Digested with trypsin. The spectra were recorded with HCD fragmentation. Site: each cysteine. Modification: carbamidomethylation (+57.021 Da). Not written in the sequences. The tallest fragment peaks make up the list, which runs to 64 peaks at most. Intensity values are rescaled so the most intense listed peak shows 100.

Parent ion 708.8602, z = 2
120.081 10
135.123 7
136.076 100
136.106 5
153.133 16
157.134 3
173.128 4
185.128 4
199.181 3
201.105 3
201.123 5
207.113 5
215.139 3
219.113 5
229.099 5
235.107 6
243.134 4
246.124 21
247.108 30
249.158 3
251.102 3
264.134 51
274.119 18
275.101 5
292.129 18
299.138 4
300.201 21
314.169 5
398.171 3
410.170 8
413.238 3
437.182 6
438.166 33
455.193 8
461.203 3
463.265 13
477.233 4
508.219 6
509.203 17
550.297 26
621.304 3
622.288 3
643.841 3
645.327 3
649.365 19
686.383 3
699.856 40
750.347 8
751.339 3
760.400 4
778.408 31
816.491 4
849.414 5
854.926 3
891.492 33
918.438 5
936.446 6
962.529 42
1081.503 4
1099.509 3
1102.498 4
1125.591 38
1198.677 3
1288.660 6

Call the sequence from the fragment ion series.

Precursor: m/z 708.8602; charge: 2+; neutral mass: 1415.706 Da.

y ions read from the C-terminal end; the starting point is water plus a proton (19.018):
y1 153.133: +134.115 = K(+6.02)
y2 300.201: +147.068 = F
y3 463.265: +163.064 = Y
y4 550.297: +87.032 = S
y5 649.365: +99.068 = V
y6 778.408: +129.043 = E
y7 891.492: +113.084 = L/I
y8 962.529: +71.037 = A
y9 1125.591: +163.062 = Y
y10 1288.660: +163.069 = Y
MH+ - last y ion: 128.05 = Q

b series (read from the N-terminus; start 1.007, a proton):
b2 292.129: +291.122 = a gap, perhaps Q + Y
b3 455.193: +163.064 = Y

Match = QYYALEVSYFK[Label:13C(6)], mass (calc.) = 1415.707 Da. The steps do not tell L from I, so the letters chosen there are not shown by the ladders.

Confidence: very high, 99%
Annotation: imm Y at 136.076, a2 at 264.134, y8 at 962.529, p-H2O^2+ at 699.856, y9 at 1125.591, y7 at 891.492, b3-NH3 at 438.166, y6 at 778.408, y4 at 550.297, y2 at 300.201, y5 at 649.365, b2 at 292.129, b2-H2O at 274.119, b4-NH3 at 509.203, y1 at 153.133, y3 at 463.265, imm F at 120.081, b3 at 455.193, b6-H2O at 750.347, y1-H2O at 135.123, y10 at 1288.660, b8-H2O at 936.446, b4-H2O at 508.219, b3-H2O at 437.182, YA internal at 235.107, b2-NH3 at 275.101, ALE internal at 314.169, y1-NH3 at 136.106, YA-CO internal at 207.113, b7-H2O at 849.414, y6-H2O at 760.400, YALE internal at 477.233, LE internal at 243.134, AL internal at 185.128, b5-H2O at 621.304, b5-NH3 at 622.288, SY internal at 251.102, YYA internal at 398.171, LE-CO internal at 215.139, ALEV internal at 413.238, b9-H2O at 1099.509, AL-CO internal at 157.134, b6-H2O 13C at 751.339